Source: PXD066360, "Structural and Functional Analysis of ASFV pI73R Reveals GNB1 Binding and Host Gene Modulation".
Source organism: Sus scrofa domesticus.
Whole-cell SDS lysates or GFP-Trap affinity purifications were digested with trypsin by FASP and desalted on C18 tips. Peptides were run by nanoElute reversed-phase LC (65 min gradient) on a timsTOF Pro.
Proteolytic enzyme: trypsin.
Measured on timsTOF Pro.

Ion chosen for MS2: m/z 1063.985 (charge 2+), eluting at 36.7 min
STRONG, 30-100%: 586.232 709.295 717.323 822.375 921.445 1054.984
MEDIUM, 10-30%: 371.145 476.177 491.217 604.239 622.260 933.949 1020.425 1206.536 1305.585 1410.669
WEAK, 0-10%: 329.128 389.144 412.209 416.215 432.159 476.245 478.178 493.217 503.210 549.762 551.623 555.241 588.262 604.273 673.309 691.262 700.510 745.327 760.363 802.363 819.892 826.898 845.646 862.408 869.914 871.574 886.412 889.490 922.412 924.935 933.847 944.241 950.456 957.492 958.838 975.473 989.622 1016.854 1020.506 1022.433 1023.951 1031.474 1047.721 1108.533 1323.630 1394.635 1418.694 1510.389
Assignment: EMQSQISDTSVVLSMDNSR
How sure: 99%
Could also be: none
PTMs: none; Chemical formula: C84H143N25O35S2; Calculated monoisotopic mass: 2125.9620 Da; Bonds covered: 13 of 18; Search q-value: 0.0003
Peak assignments: 491.217 [y4], 622.260 [y5], 709.295 [y6], 822.375 [y7], 921.445 [y8], 1020.506 [y9], 1323.630 [y12], 1410.669 [y13], 869.914 [y16(2+)], 933.949 [y17(2+)], 389.144 [b3], 476.177 [b4], 604.239 [b5], 717.323 [b6], 1020.425 [b9], 1206.536 [b11], 1305.585 [b12], 1418.694 [b13], 924.935 [y17-H2O(2+)], 371.145 [b3-H2O], 586.232 [b5-H2O], 1054.984 [precursor-H2O(2+)], 416.215 [internal SQIS]